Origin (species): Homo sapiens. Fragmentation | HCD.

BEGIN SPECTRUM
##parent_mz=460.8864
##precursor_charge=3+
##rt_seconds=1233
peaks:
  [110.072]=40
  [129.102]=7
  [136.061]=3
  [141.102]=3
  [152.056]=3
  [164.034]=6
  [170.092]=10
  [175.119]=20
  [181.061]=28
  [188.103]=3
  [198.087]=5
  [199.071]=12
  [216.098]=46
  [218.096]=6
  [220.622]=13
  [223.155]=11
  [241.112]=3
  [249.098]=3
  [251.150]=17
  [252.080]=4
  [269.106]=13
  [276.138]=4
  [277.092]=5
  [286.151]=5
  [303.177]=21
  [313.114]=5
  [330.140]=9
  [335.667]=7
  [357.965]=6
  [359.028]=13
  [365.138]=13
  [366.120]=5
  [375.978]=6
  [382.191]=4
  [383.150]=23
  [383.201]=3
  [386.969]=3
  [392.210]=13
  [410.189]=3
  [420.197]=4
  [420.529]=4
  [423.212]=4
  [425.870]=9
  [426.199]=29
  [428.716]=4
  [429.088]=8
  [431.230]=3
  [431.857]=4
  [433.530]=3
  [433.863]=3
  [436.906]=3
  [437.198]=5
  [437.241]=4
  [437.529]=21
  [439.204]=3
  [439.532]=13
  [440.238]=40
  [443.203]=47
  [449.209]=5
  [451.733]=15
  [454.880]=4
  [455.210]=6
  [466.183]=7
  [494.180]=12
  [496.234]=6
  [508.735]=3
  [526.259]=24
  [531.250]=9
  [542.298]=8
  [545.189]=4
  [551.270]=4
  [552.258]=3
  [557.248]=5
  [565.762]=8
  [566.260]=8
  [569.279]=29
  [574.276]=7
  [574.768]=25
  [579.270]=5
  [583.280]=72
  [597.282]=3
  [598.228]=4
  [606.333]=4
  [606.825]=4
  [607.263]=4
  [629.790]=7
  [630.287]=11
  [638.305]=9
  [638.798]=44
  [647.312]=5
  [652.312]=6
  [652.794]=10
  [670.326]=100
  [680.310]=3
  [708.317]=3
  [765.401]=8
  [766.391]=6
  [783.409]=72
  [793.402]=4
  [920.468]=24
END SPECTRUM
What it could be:
* SQNMHLTEHQR | very strong, 99%
Chemical formula: C55H89N21O19S | Mass error: +0.7 ppm | Share of listed intensity explained: 65% | Protein match: Endothelial zinc finger protein induced by tumor necrosis factor alpha (ZNF71, Q9NQZ8) | Residues: 280-290 | Species: Homo sapiens
Fragment matches: 670.326 is y5, 583.280 is y9²⁺, 783.409 is y6, 216.098 is b2, 638.798 is y10-NH3²⁺, 110.072 is imm(H), 440.238 is y3, 569.279 is y4, 574.768 is y9-NH3²⁺, 526.259 is y8²⁺, 920.468 is y7, 383.150 is internal NMH, 303.177 is y2, 175.119 is y1, 251.150 is internal HL, 451.733 is y7-H2O²⁺, 392.210 is y6²⁺, 220.622 is y3²⁺, 269.106 is internal MH, 199.071 is b2-NH3, 223.155 is internal HL-CO, 330.140 is b3, 638.305 is y10-H2O²⁺, 765.401 is y6-H2O, 574.276 is y9-H2O²⁺, 335.667 is y5²⁺, 455.210 is p-NH3³⁺, 496.234 is internal NMHL, 766.391 is y6-NH3, 652.312 is y5-H2O, 198.087 is b2-H2O, 313.114 is b3-NH3, 647.312 is y10²⁺, 286.151 is y2-NH3, 454.880 is p-H2O³⁺, 423.212 is y3-NH3, 551.270 is y4-H2O, 276.138 is y4-H2O²⁺, 382.191 is internal MHL, 188.103 is a2, 383.201 is y6-H2O²⁺, 552.258 is y4-NH3, 241.112 is internal MH-CO